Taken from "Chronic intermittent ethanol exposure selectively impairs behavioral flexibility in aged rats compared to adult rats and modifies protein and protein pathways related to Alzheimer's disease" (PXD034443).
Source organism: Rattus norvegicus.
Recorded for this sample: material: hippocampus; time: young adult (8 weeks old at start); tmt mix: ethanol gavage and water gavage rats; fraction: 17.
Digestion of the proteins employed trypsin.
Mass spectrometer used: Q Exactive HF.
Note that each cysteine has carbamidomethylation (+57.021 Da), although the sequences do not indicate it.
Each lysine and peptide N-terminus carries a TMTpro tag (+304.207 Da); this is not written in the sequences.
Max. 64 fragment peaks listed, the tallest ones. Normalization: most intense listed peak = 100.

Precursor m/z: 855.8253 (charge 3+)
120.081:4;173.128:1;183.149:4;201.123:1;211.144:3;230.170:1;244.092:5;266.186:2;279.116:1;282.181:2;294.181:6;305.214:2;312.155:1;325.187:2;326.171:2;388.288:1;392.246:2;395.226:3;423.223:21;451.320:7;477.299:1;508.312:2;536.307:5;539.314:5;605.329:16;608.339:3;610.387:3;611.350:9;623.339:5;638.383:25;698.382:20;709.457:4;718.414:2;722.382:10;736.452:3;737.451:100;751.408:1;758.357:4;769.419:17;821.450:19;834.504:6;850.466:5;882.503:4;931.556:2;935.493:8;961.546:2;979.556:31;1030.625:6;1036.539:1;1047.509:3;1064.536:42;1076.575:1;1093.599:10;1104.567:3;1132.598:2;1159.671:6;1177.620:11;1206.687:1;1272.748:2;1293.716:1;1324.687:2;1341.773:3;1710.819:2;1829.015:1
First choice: SFVVPPVELSINPLASCK
How sure: 99%
Modified residues: only the fixed ones; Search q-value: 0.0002; Measured neutral mass: 2564.454 Da; Stretches of unproven order: none
Assigned peaks: 737.451 is b4, 979.556 is y6, 638.383 is b3, 423.223 is internal-PPVE, 698.382 is y3, 769.419 is y4, 1093.599 is y7, 611.350 is y2, 451.320 is y1, 294.181 is internal-VPP, 834.504 is b5, 1159.671 is b8, 1030.625 is b7, 536.307 is internal-PPVEL, 623.339 is internal-PPVELS, 539.314 is b2, 882.503 is y5, 120.081 is immonium F, 709.457 is a4, 183.149 is internal-PL-CO, 1341.773 is b10-H2O, 610.387 is a3, 211.144 is internal-PL, 931.556 is b6, 1272.748 is b9, 326.171 is internal-PVE, 392.246 is b1, 325.187 is internal-INP, 961.546 is y6-H2O, 282.181 is internal-PLA, 305.214 is intact tag, 1076.575 is y7-NH3, 751.408 is y4-H2O, 1293.716 is y9, 1829.015 is y14, 173.128 is internal-LS-CO, 1206.687 is y8, 201.123 is internal-LS